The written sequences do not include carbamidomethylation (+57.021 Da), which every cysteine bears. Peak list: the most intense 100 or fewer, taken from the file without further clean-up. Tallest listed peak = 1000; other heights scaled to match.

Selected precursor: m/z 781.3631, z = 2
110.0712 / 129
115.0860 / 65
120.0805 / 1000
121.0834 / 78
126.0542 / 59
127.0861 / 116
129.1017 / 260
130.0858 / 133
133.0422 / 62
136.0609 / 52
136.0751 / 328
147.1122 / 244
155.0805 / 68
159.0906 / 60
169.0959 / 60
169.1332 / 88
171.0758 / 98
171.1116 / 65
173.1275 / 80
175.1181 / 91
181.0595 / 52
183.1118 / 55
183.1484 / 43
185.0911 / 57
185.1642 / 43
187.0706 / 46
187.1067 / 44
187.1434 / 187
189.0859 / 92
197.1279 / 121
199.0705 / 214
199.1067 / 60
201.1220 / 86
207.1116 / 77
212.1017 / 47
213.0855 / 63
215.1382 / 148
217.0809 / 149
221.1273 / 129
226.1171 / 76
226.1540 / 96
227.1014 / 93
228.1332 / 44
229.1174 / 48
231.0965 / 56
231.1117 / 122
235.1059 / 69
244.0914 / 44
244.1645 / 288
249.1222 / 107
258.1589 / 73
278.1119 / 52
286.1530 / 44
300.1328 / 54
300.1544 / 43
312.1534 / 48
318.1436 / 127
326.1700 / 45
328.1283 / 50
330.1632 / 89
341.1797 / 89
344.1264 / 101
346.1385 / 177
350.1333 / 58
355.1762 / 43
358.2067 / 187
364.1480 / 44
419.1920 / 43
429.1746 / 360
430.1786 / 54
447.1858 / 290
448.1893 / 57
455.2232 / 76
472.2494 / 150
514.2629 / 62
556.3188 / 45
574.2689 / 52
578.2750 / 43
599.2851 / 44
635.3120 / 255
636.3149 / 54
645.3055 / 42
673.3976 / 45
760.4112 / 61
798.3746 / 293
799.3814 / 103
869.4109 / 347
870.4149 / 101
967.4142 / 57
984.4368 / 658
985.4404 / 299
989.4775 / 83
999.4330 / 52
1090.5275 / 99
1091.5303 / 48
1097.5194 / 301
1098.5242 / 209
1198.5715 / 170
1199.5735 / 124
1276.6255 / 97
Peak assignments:
* 147.1122 = y1
* 244.1645 = y2
* 358.2067 = y3
* 472.2494 = y4
* 635.3120 = y5
* 798.3746 = y6
* 869.4109 = y7
* 984.4368 = y8
* 1097.5194 = y9
* 1198.5715 = y10
* 217.0809 = b2
* 364.1480 = b3
* 578.2750 = b5
* 129.1017 = y1-H2O
* 130.0858 = y1-NH3
* 226.1540 = y2-H2O
* 341.1797 = y3-NH3
* 455.2232 = y4-NH3
* 967.4142 = y8-NH3
* 199.0705 = b2-H2O
* 346.1385 = b3-H2O
* 447.1858 = b4-H2O
* 189.0859 = a2
* 187.0706 = internal DA
* 187.1434 = internal TL-CO
* 197.1279 = internal TL-H2O
* 201.1220 = internal LD-CO
* 207.1116 = internal SF-CO
* 212.1017 = internal NP
* 215.1382 = internal TL
* 221.1273 = internal FT-CO
* 229.1174 = internal LD
* 231.1117 = internal FT-H2O
* 235.1059 = internal SF
* 249.1222 = internal FT
* 278.1119 = internal YN
* 300.1544 = internal LDA
* 312.1534 = internal TLD-H2O
* 330.1632 = internal TLD
* 350.1333 = internal DAY
* 120.0805 = F immonium
* 136.0751 = Y immonium
* 121.0834 = F immonium M+1
* 448.1893 = b4-H2O M+1
* 636.3149 = y5 M+1
* 799.3814 = y6 M+1
* 870.4149 = y7 M+1
* 985.4404 = y8 M+1
* 1098.5242 = y9 M+1
* 1199.5735 = y10 M+1
Putative peptide: ESFTLDAYYNNPK (99%)
Precursor error: +1.3 ppm; Explained intensity: 70%; Bond coverage: 11 of 12; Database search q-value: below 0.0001; Organism: Sparus aurata; Precursor neutral mass: 1560.712 Da; Order not shown by the fragments: E1-S2

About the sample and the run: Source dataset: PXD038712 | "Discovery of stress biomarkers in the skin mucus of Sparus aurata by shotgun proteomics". The origin of the sample is Sparus aurata. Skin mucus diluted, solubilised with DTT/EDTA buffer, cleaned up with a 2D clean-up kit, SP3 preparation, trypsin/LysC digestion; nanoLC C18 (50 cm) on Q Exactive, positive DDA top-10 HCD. Sample conditions: material: skin mucus; treatment: hypoxia. The protein sample was treated with trypsin for digestion. The measurements were made on Q Exactive.